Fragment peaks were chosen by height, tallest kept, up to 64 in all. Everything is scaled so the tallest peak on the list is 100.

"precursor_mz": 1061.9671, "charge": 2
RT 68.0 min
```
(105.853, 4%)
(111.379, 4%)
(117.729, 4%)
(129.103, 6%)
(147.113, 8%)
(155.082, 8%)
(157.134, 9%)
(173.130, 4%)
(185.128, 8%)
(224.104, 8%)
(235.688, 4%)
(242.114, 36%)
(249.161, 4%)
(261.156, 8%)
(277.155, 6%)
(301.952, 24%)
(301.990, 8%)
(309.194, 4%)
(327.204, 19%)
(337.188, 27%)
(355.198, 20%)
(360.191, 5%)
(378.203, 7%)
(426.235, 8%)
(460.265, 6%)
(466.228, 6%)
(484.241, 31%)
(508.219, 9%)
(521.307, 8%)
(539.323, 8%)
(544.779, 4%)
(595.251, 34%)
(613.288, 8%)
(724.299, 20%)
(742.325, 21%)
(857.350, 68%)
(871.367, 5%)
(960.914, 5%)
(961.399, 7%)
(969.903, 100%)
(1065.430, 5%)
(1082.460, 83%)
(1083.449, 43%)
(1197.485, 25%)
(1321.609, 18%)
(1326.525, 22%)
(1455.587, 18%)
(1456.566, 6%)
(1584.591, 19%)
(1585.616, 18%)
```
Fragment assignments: y1 147.113, y2 261.156, y4 508.219, y5 595.251, y6 724.299, y7 871.367, y9 1082.460, y10 1197.485, y11 1326.525, y12 1455.587, y13 1584.591, y17 2+ 969.903, b2 185.128, b5 426.235, b6 539.323, y1-H2O 129.103, y9-NH3 1065.430, y17-H2O 2+ 960.914, y17-NH3 2+ 961.399, b6-H2O 521.307, a2 157.134, internal PG 155.082, internal PGS-H2O 224.104, internal PGS 242.114, internal LPGS 355.198, internal PGSIE 484.241, internal PGSIEE 613.288
Best hit: ALPGSIEEEDPNFESSC(+57.02)NK
Conf.: 99%
Modifications: carbamidomethylation on C17
Molecular formula: C88H135N23O36S
Monoisotopic mass: 2121.9161 Da
Share of listed intensity explained: 63%
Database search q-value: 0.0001

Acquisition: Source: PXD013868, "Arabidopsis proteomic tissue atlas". Sample: Arabidopsis thaliana. Experimental condition: strain: Columbia-0; genotype: wild type. The peptides result from digestion with trypsin. The instrument was Q Exactive HF, and the fragmentation method was HCD.